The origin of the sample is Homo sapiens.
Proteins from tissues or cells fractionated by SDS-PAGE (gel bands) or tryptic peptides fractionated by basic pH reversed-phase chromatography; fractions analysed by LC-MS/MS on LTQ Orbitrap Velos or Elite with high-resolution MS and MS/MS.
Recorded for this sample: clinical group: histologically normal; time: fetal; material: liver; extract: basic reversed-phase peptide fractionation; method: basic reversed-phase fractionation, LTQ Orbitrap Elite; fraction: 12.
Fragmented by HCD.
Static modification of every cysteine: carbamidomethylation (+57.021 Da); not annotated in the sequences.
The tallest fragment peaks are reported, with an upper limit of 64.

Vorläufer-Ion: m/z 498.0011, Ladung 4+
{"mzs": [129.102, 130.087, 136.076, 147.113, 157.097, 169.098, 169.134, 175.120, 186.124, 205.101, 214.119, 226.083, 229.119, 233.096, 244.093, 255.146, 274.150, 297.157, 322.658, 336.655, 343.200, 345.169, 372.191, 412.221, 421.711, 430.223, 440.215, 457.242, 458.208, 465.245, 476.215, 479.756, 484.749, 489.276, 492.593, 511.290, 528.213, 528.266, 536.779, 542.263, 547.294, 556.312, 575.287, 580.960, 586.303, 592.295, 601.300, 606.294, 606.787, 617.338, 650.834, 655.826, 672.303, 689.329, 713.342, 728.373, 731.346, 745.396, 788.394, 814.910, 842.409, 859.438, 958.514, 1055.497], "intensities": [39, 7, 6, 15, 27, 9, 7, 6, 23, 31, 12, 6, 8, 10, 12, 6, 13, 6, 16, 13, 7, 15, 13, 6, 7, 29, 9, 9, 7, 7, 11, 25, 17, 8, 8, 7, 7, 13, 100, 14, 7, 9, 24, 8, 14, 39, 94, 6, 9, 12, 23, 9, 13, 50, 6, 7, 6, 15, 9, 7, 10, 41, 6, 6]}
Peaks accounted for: 129.102 -> y_1-18, 130.087 -> y_1-17, 147.113 -> y_1, 186.124 -> internal VN-28, 205.101 -> a_2, 214.119 -> internal VN, 226.083 -> internal EN-18, 229.119 -> internal VE, 233.096 -> b_2, 244.093 -> internal EN, 336.655 -> b_6-17^2+, 343.200 -> internal KDV, 345.169 -> b_6^2+, 421.711 -> y_7-17^2+, 430.223 -> y_7^2+, 457.242 -> internal KDVN, 458.208 -> b_4-18, 476.215 -> b_4, 479.756 -> y_8^2+, 489.276 -> y_4, 528.266 -> y_9-17^2+, 536.779 -> y_9^2+, 547.294 -> a_5, 575.287 -> b_5, 586.303 -> y_15^3+, 592.295 -> y_10-18^2+, 601.300 -> y_10^2+, 617.338 -> y_5, 650.834 -> y_11^2+, 672.303 -> b_6-17, 689.329 -> b_6, 728.373 -> y_6-17, 745.396 -> y_6, 788.394 -> b_7, 814.910 -> y_14^2+, 842.409 -> y_7-17, 859.438 -> y_7, 958.514 -> y_8
Leading candidate: TMKDVNVENVNQQRGEK
Probability correct: 99%
Chemical formula: C80H137N27O30S
Mass error: +0.4 ppm
Share of listed intensity explained: 76%
Bonds covered: 13 of 16
Protein: Microsomal triglyceride transfer protein large subunit (MTTP, P55157)
Location: 83-99
Organism: Homo sapiens
Precursor neutral mass: 1987.975 Da
Order not shown by the fragments: T1-M2, R14-E16